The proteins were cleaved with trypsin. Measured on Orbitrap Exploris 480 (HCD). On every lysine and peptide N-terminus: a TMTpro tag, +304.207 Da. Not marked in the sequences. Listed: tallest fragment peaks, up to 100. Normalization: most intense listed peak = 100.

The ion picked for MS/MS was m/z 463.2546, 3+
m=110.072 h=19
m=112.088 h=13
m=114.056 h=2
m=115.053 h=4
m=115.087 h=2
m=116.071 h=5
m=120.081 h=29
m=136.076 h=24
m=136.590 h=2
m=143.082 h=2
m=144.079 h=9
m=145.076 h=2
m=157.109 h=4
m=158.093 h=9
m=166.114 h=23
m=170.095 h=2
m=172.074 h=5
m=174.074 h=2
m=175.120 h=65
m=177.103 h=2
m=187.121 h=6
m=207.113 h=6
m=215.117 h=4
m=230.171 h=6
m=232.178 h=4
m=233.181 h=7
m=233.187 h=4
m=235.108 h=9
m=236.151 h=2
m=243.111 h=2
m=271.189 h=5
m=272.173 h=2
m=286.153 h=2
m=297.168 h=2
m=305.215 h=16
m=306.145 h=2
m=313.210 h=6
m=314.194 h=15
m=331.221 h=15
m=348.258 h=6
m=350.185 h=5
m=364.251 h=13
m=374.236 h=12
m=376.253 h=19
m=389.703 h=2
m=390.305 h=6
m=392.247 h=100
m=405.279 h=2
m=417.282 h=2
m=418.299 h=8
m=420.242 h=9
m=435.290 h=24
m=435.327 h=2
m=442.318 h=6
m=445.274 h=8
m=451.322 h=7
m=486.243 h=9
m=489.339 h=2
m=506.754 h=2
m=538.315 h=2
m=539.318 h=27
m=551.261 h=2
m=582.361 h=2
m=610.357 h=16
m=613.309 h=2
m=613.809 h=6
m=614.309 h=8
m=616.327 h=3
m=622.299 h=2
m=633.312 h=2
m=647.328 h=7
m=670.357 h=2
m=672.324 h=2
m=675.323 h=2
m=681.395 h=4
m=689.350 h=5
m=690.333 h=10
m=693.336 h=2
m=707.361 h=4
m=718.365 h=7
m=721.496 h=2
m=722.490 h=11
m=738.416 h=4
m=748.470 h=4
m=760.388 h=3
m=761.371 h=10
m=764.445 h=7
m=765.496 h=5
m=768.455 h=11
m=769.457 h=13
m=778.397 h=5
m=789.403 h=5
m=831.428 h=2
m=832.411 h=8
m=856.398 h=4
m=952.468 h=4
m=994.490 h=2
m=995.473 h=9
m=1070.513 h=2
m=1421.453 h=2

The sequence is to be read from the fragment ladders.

Since the precursor at m/z 463.2546 has charge 3+, its neutral mass is 1386.742 Da.

y series | from C-terminus | start H2O + H+ (19.018):
y1 175.120: +156.102 = R
y2 331.221: +156.101 = R
y(n) 707.361: +376.140 = residues not identified by this step
y(n) 778.397: +71.036 = A
From the end of the y ladder to the whole peptide (MH+): 609.35 = residues not identified by this step

b series, reading in from the N-terminus, initial value a proton (1.007):
b1 376.253: +375.246 = A with the terminal +304.21
b2 539.318: +163.065 = Y
b3 610.357: +71.039 = A
b4 681.395: +71.038 = A
b5 738.416: +57.021 = G

Given the precursor mass, the b ion at 738.416 and the y ion at 331.221 break bonds that are 319.12 apart: residues not identified by this step

These steps get as far as AYAAG[gap 319.12]RR, leaving the gaps open.

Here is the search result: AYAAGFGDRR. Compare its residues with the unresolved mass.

319.12 Da is FGD, whose residues add up to 319.117.
Calculated mass 1386.733 Da; observed 1386.742 Da.

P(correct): 99%
Fragment annotation:
175.120,y1
331.221,y2
166.114,y2++
707.361,y6
778.397,y7
389.703,y7++
506.754,y9++
376.253,b1
539.318,b2
610.357,b3
681.395,b4
738.416,b5
157.109,y1-H2O
158.093,y1-NH3
313.210,y2-H2O
314.194,y2-NH3
215.117,y3-NH3++
486.243,y4-NH3
633.312,y5-NH3
689.350,y6-H2O
690.333,y6-NH3
760.388,y7-H2O
761.371,y7-NH3
831.428,y8-H2O
832.411,y8-NH3
994.490,y9-H2O
995.473,y9-NH3
348.258,a1
582.361,a3
115.087,internal-AA-CO
143.082,internal-AA
207.113,internal-YA-CO
235.108,internal-YA
306.145,internal-YAA
112.088,imm R-NH3
120.081,imm F
136.076,imm Y
305.215,intact tag